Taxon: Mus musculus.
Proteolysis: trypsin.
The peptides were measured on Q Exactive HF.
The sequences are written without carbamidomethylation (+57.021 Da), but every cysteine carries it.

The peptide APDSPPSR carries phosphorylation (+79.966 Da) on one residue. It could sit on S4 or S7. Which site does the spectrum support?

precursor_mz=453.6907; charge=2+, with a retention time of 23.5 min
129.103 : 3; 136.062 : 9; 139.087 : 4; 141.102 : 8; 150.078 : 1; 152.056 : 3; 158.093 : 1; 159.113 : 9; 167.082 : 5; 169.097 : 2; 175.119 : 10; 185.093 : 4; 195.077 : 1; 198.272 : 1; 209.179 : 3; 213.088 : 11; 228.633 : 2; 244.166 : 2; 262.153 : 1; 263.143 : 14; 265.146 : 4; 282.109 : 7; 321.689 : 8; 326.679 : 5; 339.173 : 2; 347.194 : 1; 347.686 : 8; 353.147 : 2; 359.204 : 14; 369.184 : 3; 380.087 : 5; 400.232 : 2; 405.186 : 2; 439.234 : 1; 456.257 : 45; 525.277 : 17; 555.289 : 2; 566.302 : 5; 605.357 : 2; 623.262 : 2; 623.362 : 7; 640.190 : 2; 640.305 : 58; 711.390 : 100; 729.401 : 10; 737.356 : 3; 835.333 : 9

The ion evidence from y4++ at 228.633, y3 at 359.204 and y4 at 456.257 matches a modified S4 and not a modification on S7. Answer: S4 (APDS[+79.9663]PPSR).

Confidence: 99%
Peaks accounted for: 141.102 a2 | 158.093 y1-NH3 | 167.082 internal-PS-H2O | 169.097 b2 | 175.119 y1 | 185.093 internal-PS | 213.088 internal-PD | 228.633 y4++ | 262.153 y2 | 263.143 y5-H3PO4++ | 353.147 b4-H3PO4 | 359.204 y3 | 369.184 y7-H3PO4++ | 380.087 internal-PDS[+79.9663] | 439.234 y4-NH3 | 456.257 y4 | 525.277 y5-H3PO4 | 623.262 y5 | 640.305 y6-H3PO4 | 737.356 y7-H3PO4 | 835.333 y7